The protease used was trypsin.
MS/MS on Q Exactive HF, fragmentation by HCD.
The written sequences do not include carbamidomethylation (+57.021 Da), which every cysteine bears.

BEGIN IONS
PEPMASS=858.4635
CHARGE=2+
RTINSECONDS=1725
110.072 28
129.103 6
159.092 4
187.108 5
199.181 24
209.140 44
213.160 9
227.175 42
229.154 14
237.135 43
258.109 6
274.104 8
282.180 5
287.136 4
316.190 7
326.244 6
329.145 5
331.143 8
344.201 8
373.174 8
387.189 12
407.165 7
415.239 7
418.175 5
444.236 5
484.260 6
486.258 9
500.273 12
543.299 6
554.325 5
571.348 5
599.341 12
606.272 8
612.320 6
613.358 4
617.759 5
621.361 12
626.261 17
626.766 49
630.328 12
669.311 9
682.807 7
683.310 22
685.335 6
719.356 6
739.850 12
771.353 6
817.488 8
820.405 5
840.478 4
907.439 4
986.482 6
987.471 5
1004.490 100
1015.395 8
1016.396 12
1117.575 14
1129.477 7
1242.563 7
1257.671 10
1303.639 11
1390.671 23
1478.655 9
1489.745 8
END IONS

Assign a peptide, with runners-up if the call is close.
ILVSGEIPSTLNEESK, probability 90%

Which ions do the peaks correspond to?
y1-18 = 129.103, a2 = 199.181, b2 = 227.175, int SGE = 274.104, b3 = 326.244, int VSGE = 373.174, int SGEI = 387.189, a6 = 571.348, b6 = 599.341, y5 = 606.272, y6 = 719.356, y7 = 820.405, y8 = 907.439, y9-18 = 986.482, y9-17 = 987.471, y9 = 1004.490, y10 = 1117.575, y12 = 1303.639, y13 = 1390.671, y14 = 1489.745

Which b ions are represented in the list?
b2, b3 and b6.